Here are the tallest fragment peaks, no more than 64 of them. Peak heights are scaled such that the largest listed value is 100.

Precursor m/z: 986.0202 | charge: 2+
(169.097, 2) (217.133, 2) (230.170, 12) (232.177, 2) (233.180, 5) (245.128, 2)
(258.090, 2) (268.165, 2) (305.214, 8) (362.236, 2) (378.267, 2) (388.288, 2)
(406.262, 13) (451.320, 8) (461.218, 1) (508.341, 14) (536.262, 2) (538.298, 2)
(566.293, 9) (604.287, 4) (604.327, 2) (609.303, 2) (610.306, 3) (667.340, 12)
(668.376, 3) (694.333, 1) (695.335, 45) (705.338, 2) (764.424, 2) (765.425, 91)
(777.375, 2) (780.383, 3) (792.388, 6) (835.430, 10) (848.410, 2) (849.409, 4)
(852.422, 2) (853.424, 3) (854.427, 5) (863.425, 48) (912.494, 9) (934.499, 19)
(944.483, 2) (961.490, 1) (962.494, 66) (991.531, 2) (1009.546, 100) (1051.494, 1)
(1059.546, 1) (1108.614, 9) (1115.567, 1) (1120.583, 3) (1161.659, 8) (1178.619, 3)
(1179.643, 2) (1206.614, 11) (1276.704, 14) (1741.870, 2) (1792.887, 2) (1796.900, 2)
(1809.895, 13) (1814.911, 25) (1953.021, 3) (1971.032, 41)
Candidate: (tmtpro)-TC(cam)EPAVPFPC(cam)GK(tmtpro) (0.99)
Modifications: a TMTpro tag on the N-terminus, carbamidomethylation on C2, carbamidomethylation on C10 and a TMTpro tag on K12; Molecular formula: C75[13C]14H141N17[15N]4O24S2; Protein: Coagulation factor IX (LOC103058462, A0A9F2QY53); Precursor neutral mass: 1970.026 Da; Order not fixed by the main ion series: none
Peak assignments: {"y1": 451.32, "y2": 508.34, "y3": 668.38, "y4": 765.43, "y5": 912.49, "y6": 1009.55, "y7": 1108.61, "y8": 1179.64, "y9": 1276.70, "b1": 406.26, "b2": 566.29, "b3": 695.34, "b4": 792.39, "b5": 863.43, "b6": 962.49, "b7": 1059.55, "b8": 1206.61, "b6-H2O": 944.48, "a1": 378.27, "a2": 538.30, "a3": 667.34, "a5": 835.43, "a6": 934.50, "a8": 1178.62, "p": 1971.03, "internal-PA": 169.10, "internal-PF-CO": 217.13, "internal-PF": 245.13, "internal-PC(cam)": 258.09, "internal-PAV": 268.17, "intact tag": 305.21}

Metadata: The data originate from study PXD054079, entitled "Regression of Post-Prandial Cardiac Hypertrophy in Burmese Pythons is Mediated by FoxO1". The sample derives from Python bivittatus. The sample: material: heart ventricle tissue; mixed: pooled feeding timepoints (TMT multiplex). Peptides were generated by digestion with trypsin. Recorded on Q Exactive HF-X. Fragments with a clear isotope pattern were recalculated as singly charged ions.